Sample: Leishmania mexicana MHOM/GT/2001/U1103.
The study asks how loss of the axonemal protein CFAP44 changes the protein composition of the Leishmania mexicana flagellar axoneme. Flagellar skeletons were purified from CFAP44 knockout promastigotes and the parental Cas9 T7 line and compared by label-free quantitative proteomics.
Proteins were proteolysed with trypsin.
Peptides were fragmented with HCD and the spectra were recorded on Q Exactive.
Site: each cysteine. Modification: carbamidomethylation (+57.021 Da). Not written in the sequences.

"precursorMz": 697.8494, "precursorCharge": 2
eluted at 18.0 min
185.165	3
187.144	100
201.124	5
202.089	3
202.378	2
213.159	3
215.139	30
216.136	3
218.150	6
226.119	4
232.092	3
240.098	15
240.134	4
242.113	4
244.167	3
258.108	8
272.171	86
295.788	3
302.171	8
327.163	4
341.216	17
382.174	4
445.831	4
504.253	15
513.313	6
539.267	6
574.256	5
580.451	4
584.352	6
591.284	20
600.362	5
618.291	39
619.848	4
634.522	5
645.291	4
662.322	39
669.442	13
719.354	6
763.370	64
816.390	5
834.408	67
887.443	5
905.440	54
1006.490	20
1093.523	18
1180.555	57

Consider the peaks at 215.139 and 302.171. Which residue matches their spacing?
Gap: 87.032 | Match: serine (S) | Residue mass: 87.032

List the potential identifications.
1. TLSSTAATASGSGQR, probability 99%

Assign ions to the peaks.
187.144,a2
201.124,int(LS)
215.139,b2
232.092,int(SGS)
302.171,b3
504.253,y5
574.256,y6-NH3
591.284,y6
645.291,y7-NH3
662.322,y7
763.370,y8
816.390,y9-H2O
834.408,y9
905.440,y10
1006.490,y11
1093.523,y12
1180.555,y13

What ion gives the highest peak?
The ion a2 accounts for m/z 187.144: the first 2 residues (TL), charge 1+, minus CO.

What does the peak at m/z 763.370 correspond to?
The peak at m/z 763.370 comes from y8, that is, the last 8 residues (TASGSGQR), charge 1+.

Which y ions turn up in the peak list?
y5, y6, y7, y8, y9, y10, y11, y12 and y13.

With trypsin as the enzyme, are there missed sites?
No missed cleavages.